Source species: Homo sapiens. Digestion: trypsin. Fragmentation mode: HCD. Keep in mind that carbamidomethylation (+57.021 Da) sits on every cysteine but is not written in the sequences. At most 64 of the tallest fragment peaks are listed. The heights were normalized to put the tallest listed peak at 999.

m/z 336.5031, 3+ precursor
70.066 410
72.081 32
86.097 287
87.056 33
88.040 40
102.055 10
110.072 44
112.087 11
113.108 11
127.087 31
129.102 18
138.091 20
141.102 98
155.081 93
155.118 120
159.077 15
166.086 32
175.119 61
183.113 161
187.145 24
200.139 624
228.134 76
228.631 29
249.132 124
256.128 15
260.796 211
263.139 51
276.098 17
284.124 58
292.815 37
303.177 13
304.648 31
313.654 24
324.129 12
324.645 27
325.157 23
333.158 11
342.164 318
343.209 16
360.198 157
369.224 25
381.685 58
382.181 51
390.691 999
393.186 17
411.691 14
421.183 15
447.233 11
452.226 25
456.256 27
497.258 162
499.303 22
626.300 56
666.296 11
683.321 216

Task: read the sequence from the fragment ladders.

The precursor at m/z 336.5031, charge 3+, has a neutral mass of 1006.487 Da.

With water plus a proton (19.018) as the starting point, the y ladder from the C-terminus reads:
y1 175.119: +156.101 = R
y2 303.177: +128.058 = Q
y3 360.198: +57.021 = G
y4 497.258: +137.060 = H
y5 626.300: +129.042 = E
y6 683.321: +57.021 = G
Difference between MH+ and the last y ion: 324.17 = a stretch that the mass alone does not identify

The steps fix [324.17 Da]GEHGQR, where a mass stands for residues that they leave open.

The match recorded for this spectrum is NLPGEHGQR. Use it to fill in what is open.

324.17 = NLP (calculated 324.180)
Whole peptide: calculated 1006.494 Da, measured 1006.487.

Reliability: 0.99
Marked peaks: immonium P (70.07); immonium L/I (86.10); a(1) (87.06); immonium E (102.06); immonium H (110.07); immonium R-NH3 (112.09); int(PG-CO) (127.09); int(PG) (155.08); y(1) (175.12); a(2) (200.14); b(2) (228.13); y(4)++ (249.13); y(7)+++ (260.80); int(PGE) (284.12); y(2) (303.18); y(5)-H2O++ (304.65); y(5)++ (313.65); int(GEH) (324.13); y(6)-H2O++ (333.16); y(6)++ (342.16); y(3) (360.20); y(7)-H2O++ (381.69); y(7)-NH3++ (382.18); y(7)++ (390.69); int(PGEH) (421.18); y(8)++ (447.23); y(4) (497.26); y(5) (626.30); y(6)-NH3 (666.30); y(6) (683.32)